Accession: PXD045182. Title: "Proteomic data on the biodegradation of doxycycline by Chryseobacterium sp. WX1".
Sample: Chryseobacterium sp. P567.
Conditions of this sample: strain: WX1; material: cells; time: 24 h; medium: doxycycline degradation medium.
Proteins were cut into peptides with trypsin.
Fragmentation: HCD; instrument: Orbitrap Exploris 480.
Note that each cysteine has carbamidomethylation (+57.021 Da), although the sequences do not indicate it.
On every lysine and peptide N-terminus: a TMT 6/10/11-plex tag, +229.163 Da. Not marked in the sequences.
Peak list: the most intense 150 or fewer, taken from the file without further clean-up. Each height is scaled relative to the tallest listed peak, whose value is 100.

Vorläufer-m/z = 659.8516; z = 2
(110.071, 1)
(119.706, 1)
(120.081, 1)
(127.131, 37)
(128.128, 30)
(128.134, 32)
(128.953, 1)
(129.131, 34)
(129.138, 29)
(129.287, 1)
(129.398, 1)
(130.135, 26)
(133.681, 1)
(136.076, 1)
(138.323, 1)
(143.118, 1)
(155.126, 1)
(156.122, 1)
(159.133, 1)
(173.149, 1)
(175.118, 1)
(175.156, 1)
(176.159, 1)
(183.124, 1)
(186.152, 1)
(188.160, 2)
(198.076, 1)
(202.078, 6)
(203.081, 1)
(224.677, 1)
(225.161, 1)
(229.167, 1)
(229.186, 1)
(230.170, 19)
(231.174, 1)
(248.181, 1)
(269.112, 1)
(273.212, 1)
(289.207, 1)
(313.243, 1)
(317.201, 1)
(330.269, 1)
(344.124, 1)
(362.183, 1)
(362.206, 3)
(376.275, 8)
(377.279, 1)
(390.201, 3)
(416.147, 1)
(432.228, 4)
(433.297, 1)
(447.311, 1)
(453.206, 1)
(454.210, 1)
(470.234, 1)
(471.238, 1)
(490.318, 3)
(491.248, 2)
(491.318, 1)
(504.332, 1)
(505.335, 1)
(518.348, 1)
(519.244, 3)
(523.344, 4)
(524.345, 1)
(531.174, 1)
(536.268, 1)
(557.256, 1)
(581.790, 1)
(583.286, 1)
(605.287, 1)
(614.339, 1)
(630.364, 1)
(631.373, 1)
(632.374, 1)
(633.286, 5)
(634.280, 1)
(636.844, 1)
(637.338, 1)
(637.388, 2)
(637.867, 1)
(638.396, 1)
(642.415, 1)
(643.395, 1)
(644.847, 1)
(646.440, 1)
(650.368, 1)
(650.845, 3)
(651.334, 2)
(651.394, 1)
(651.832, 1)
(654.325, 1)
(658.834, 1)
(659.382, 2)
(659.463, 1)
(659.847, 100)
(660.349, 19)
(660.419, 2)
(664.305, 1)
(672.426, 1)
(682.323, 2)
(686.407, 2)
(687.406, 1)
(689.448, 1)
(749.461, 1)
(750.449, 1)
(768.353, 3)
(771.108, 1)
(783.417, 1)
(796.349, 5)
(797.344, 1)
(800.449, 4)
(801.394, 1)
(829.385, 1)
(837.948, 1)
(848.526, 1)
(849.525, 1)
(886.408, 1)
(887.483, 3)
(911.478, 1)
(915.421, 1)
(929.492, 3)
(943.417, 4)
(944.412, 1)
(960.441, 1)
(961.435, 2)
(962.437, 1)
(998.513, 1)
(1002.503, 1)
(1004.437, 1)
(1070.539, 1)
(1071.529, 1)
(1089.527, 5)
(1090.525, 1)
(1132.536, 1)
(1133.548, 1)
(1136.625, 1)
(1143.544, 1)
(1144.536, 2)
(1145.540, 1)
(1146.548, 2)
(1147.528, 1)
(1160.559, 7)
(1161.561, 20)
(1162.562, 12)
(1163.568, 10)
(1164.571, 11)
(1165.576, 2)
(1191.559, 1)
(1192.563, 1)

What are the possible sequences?
SDSYFGGK - 90%

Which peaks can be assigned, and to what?
376.275 [y(1) +K], 433.297 [y(2) +G], 490.318 [y(3) +G], 637.388 [y(4) +F], 800.449 [y(5) +Y], 887.483 [y(6) +S], 1002.503 [y(7) +D], 317.201 [b(1) +S], 432.228 [b(2) +D], 682.323 [b(4) +SY], 829.385 [b(5) +F], 886.408 [b(6) +G], 783.417 [y(5)-NH3], 664.305 [b(4)-H2O], 289.207 [a(1)], 654.325 [a(4)], 801.394 [a(5)], 650.845 [parent-H2O(2+)], 651.334 [parent-NH3(2+)], 120.081 [F immonium], 136.076 [Y immonium], 230.170 [cleaved tag], 127.131 [tag reporter], 128.128 [tag reporter], 128.134 [tag reporter], 129.131 [tag reporter], 129.138 [tag reporter], 130.135 [tag reporter], 231.174 [cleaved tag 13C], 377.279 [y(1) 13C], 491.318 [y(3) 13C], 638.396 [y(4) 13C], 651.832 [parent-NH3(2+) 13C]

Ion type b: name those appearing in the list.
b1, b2, b4, b5 and b6.